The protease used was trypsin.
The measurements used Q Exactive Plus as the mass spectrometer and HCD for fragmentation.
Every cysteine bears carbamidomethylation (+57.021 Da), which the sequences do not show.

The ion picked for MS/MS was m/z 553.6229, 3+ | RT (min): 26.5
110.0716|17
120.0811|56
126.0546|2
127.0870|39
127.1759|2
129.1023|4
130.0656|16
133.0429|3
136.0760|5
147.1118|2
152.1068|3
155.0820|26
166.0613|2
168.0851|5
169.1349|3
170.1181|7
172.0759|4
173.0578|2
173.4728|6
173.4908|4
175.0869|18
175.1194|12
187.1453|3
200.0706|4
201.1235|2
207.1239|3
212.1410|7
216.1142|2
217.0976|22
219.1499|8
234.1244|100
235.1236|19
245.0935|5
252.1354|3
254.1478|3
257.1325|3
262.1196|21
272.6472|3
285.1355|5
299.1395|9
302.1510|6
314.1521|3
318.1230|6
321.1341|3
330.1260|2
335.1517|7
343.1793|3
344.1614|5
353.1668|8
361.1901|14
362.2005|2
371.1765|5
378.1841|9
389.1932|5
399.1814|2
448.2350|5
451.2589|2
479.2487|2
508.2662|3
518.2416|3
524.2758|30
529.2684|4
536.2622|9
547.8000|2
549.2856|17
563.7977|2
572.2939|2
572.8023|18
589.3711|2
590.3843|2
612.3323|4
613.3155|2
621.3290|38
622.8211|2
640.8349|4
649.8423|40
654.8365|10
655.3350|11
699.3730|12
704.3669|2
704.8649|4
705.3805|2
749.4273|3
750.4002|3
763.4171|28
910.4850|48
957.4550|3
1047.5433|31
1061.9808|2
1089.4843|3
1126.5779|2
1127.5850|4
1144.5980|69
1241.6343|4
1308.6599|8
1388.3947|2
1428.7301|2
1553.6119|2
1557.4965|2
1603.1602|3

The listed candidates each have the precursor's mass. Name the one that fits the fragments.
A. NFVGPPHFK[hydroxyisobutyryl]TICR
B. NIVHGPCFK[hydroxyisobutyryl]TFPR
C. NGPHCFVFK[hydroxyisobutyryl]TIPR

NFVGPPHFK[hydroxyisobutyryl]TICR, candidate A.

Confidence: 90%
Fragment ions: 175.12 (y1); 335.15 (y2); 448.24 (y3); 549.29 (y4); 763.42 (y5); 910.49 (y6); 1047.54 (y7); 524.28 (y7++); 1144.60 (y8); 572.80 (y8++); 621.33 (y9++); 649.84 (y10++); 699.37 (y11++); 262.12 (b2); 361.19 (b3); 318.12 (y2-NH3); 1126.58 (y8-H2O); 563.80 (y8-H2O++); 640.83 (y10-H2O++); 245.09 (b2-NH3); 343.18 (b3-H2O); 344.16 (b3-NH3); 234.12 (a2); 127.09 (internal GP-CO); 155.08 (internal GP); 252.14 (internal GPP); 285.14 (internal HF); 389.19 (internal GPPH); 110.07 (immonium H); 120.08 (immonium F); 133.04 (immonium C(cam))